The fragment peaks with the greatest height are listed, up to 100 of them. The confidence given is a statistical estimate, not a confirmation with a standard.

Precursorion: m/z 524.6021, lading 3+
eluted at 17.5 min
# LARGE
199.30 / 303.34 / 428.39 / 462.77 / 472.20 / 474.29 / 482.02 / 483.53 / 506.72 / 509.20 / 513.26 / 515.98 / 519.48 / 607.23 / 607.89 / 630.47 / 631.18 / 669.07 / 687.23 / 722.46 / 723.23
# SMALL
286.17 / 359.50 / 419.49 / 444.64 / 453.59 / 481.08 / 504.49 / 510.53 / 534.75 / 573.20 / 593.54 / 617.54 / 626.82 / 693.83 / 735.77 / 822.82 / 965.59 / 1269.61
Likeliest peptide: KAIDAGHGSQPTAYR
Confidence: confident, 99%
Formula: C67H106N22O22
Theoretical neutral mass: 1570.7852 Da
Mass error: -0.5 ppm
Intensity explained: 34%
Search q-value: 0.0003
Precursor neutral mass: 1570.784 Da
Ion assignments:
510.53  y4
607.23  y5
735.77  y6
822.82  y7
509.20  y9^2
573.20  y11^2
630.47  y12^2
687.23  y13^2
722.46  y14^2
428.39  b4
419.49  b9^2
965.59  b10
483.53  b10^2

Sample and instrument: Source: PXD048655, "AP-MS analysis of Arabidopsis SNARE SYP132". This sample is of Arabidopsis thaliana origin. The study identifies proteins that associate with the Arabidopsis plasma membrane SNARE SYP132. GFP-SYP132 and the control GPI-GFP were immunoprecipitated with GFP-trap from purified plasma membrane fractions, and the co-purified proteins were identified by LC-MS/MS. Conditions of this sample: material: plasma membrane fraction, GFP-trap co-immunoprecipitate. For digestion, trypsin was used. Acquisition details: instrument LTQ Orbitrap Elite, fragmentation CID. Expect fragment mass errors of up to 0.5 m/z.